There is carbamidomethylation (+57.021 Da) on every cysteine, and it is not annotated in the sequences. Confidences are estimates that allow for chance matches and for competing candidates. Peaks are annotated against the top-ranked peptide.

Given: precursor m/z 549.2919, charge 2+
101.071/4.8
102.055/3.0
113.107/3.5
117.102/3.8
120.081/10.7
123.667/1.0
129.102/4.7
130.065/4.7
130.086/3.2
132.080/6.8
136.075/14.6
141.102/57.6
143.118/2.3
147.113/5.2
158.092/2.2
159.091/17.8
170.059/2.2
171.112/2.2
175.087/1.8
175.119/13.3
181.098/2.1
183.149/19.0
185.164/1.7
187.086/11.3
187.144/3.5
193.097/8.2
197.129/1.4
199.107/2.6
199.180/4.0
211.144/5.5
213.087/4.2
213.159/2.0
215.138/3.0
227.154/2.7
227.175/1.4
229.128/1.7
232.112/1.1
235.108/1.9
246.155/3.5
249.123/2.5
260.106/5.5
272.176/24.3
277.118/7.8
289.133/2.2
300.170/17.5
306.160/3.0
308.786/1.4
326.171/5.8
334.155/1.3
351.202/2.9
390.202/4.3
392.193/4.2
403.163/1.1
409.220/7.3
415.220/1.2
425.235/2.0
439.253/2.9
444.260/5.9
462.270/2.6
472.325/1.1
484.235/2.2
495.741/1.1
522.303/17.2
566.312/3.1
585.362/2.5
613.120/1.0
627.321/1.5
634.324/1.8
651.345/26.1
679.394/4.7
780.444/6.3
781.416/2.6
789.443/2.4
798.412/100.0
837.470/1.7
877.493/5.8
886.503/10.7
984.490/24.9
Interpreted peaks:
175.119 → y1 +R
246.155 → y2 +A
409.220 → y3 +Y
522.303 → y4 +L
651.345 → y5 +E
798.412 → y6 +F
984.490 → y7 +W
300.170 → b2 +IW
158.092 → y1-NH3
229.128 → y2-NH3
392.193 → y3-NH3
634.324 → y5-NH3
484.235 → y7-NH3²⁺
272.176 → a2
235.108 → internal YA
249.123 → internal FE-CO
277.118 → internal FE
306.160 → internal WF-CO
334.155 → internal WF
390.202 → internal FEL
102.055 → Imm-E
120.081 → Imm-F
136.075 → Imm-Y
159.091 → Imm-W
Top hit: IWFELYAR
Confidence in the match: 0.99
Formula: C55H76N12O12 | Monoisotopic mass: 1096.5706 Da | Precursor mass error: -1.2 ppm | Intensity explained: 55% | Cleavages seen: 7 of 7 | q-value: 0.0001 | Measured neutral mass: 1096.569 Da

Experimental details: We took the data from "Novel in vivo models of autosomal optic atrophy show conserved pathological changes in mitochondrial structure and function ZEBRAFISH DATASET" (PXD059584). The sample derives from Danio rerio. The sample: material: larval heads. The peptides result from digestion with trypsin. MS instrument: Q Exactive. Note that fragments of known charge are reported as if singly charged.